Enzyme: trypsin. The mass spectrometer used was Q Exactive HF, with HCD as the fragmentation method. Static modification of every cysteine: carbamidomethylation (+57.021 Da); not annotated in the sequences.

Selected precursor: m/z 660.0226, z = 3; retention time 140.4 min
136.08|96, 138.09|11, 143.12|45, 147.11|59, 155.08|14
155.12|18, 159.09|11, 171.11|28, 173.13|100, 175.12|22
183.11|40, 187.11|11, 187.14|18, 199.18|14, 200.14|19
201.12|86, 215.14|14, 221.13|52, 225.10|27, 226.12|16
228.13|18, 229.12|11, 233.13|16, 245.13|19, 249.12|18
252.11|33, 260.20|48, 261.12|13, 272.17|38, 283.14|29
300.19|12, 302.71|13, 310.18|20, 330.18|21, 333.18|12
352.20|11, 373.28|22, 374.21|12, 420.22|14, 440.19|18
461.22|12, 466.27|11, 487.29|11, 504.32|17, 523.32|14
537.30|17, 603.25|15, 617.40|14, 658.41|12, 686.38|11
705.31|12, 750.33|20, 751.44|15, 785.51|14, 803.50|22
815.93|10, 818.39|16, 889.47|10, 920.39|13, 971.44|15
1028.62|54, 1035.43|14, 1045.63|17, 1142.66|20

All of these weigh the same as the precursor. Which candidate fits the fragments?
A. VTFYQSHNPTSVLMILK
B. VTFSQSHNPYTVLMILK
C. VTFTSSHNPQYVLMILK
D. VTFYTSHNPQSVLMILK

Result: D, VTFYTSHNPQSVLMILK. Ion types: b and y; matched: 10 for A, 9 for B, 9 for C and 12 for D.

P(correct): 99%
Annotation: 173.13 [a2], 136.08 [immonium Y], 201.12 [b2], 147.11 [y1], 1028.62 [y9], 221.13 [int TF-CO], 260.20 [y2], 183.11 [b2-H2O], 252.11 [int HN], 225.10 [int SH], 803.50 [y7], 373.28 [y3], 330.18 [b3-H2O], 1142.66 [y10], 245.13 [int LM], 187.14 [y3++], 440.19 [int TSHN], 249.12 [int TF], 504.32 [y4], 226.12 [int PQ], 818.39 [b7-H2O], 617.40 [y5], 300.19 [int SVL], 187.11 [int SV], 487.29 [y4-NH3], 889.47 [y15++], 815.93 [y14++]